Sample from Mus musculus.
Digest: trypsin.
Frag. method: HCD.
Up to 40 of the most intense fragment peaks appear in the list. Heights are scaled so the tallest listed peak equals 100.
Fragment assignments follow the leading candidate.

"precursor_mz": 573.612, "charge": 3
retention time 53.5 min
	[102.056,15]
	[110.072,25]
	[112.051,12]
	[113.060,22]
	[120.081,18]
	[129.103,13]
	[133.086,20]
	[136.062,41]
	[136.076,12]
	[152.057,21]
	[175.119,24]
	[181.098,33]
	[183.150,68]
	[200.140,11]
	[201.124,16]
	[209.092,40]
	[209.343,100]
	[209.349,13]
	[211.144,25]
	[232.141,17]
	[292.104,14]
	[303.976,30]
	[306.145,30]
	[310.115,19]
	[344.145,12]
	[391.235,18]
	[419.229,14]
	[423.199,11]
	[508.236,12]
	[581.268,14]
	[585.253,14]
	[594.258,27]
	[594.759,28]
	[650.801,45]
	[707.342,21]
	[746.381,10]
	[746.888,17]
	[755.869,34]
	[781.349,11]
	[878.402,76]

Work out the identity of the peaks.
ion	m/z
y1 +R	175.119
y2 +G	232.141
y3²⁺ +E	181.098
y5 +YG	581.268
y7 +AE	781.349
y8 +P	878.402
y9²⁺ +H	508.236
y11²⁺ +GD	594.258
y12²⁺ +L	650.801
y13²⁺ +L	707.342
y14²⁺ +P	755.869
b2 +(pyro)-QP	209.092
b3 +P	306.145
b4 +L	419.229
y11-H2O²⁺	585.253
a4	391.235
int(PL-CO)	183.150
int(PL)	211.144
int(GDH)	310.115
int(LGDH)	423.199
imm E	102.056
imm H	110.072
imm Y	136.076
y11²⁺ iso1	594.759

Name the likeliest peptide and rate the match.
(pyro)-QPPLLGDHPAEYGEGR (prob. 99%)